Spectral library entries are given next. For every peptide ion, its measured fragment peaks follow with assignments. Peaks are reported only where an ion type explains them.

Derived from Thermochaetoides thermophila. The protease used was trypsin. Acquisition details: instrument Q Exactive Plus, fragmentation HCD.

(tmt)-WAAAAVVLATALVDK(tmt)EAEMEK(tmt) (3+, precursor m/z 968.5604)
m/z 230.170 intensity 951 id intact tag
m/z 376.274 intensity 491 id y1
m/z 388.254 intensity 136 id a1
m/z 416.247 intensity 402 id b1
m/z 487.285 intensity 358 id b2
m/z 505.318 intensity 115 id y2
m/z 558.321 intensity 480 id b3
m/z 629.359 intensity 385 id b4
m/z 636.356 intensity 223 id y3
m/z 661.872 intensity 1000 id y7++
m/z 700.396 intensity 646 id b5
m/z 719.385 intensity 198 id y8++
m/z 765.398 intensity 174 id y4
m/z 768.920 intensity 149 id y9++
m/z 799.465 intensity 628 id b6
m/z 836.437 intensity 283 id y5
m/z 898.532 intensity 621 id b7
m/z 911.504 intensity 197 id y12++
m/z 947.022 intensity 256 id y13++
m/z 962.548 intensity 263 id p-H2O+++
m/z 962.885 intensity 509 id p-NH3+++
m/z 965.482 intensity 172 id y6
m/z 1003.556 intensity 296 id y14++
m/z 1011.615 intensity 295 id b8
m/z 1034.610 intensity 173 id b16++
m/z 1035.108 intensity 265 id b16++ iso1
m/z 1053.092 intensity 453 id y15++
m/z 1082.651 intensity 173 id b9
m/z 1102.624 intensity 214 id y16++
m/z 1134.654 intensity 133 id b18++
m/z 1138.153 intensity 162 id y17++
m/z 1138.651 intensity 393 id y17++ iso1
m/z 1173.667 intensity 242 id y18++
m/z 1209.184 intensity 314 id y19++
m/z 1244.708 intensity 361 id y20++
m/z 1264.691 intensity 128 id b20++
m/z 1322.737 intensity 199 id y7
m/z 1437.764 intensity 316 id y8
m/z 1536.824 intensity 142 id y9
Confidence: good